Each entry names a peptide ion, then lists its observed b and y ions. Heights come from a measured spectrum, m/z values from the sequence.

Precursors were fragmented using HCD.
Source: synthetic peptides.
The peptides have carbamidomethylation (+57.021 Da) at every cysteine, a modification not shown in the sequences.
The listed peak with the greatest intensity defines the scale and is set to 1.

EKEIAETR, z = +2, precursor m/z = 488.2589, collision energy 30
175.119; 0.14 y1
258.145; 0.11 b2
276.167; 0.39 y2
423.738; 0.13 y7++
476.246; 0.72 y4
589.330; 0.44 y5
718.373; 1.00 y6

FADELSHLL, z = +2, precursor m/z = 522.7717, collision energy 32
132.102; 0.07 y1
219.113; 0.67 b2
245.186; 0.08 y2
334.140; 0.27 b3
382.245; 0.48 y3
400.682; 0.07 b7++
463.182; 0.04 b4
469.277; 0.47 y4
582.361; 0.26 y5
663.298; 0.03 b6
711.404; 0.24 y6
800.357; 0.04 b7
826.430; 1.00 y7
897.468; 0.60 y8

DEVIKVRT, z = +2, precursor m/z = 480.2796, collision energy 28
245.077; 0.98 b2
252.169; 0.03 y4++
276.167; 0.11 y2
308.711; 0.10 y5++
344.145; 0.61 b3
358.245; 0.92 y6++
375.235; 0.37 y3
420.751; 0.23 b7++
422.766; 0.62 y7++
457.229; 0.11 b4
503.330; 1.00 y4
616.414; 0.98 y5
684.393; 0.05 b6
715.482; 0.39 y6

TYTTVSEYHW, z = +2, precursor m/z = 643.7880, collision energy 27
205.097; 0.26 y1
265.118; 0.44 b2
342.156; 0.25 y2
366.166; 0.11 b3
505.219; 0.11 y3
721.294; 0.43 y5
820.362; 0.26 y6
921.410; 0.32 y7
1022.458; 1.00 y8

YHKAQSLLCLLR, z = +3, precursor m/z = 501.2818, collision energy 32
175.119; 0.13 y1
281.163; 0.06 y4++
288.203; 0.10 y2
301.130; 0.21 b2
314.664; 0.01 b5++
337.705; 0.05 y5++
358.180; 0.03 b6++
394.247; 0.01 y6++
401.287; 0.21 y3
414.722; 0.08 b7++
429.224; 0.02 b3
471.264; 0.02 b8++
501.792; 0.03 y8++
551.279; 0.01 b9++
561.318; 1.00 y4
601.358; 0.11 y10++
628.320; 0.05 b5
669.887; 0.10 y11++
674.402; 0.76 y5
715.352; 0.05 b6
787.486; 0.10 y6
828.436; 0.08 b7
874.518; 0.09 y7
941.520; 0.01 b8
1002.576; 0.03 y8
1073.614; 0.06 y9
1201.708; 0.01 y10

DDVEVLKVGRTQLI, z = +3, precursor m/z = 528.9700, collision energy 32
132.102; 0.34 y1
231.061; 0.60 b2
245.186; 0.10 y2
330.130; 0.16 b3
457.793; 0.27 y8++
459.172; 0.16 b4
514.335; 0.25 y9++
558.241; 0.10 b5
563.869; 0.32 y10++
628.390; 1.00 y11++
630.393; 0.03 y5
670.862; 0.14 b12++
677.924; 0.71 y12++
687.415; 0.46 y6
727.404; 0.07 b13++
735.438; 0.12 y13++
786.483; 0.62 y7
914.578; 0.27 y8
1027.662; 0.14 y9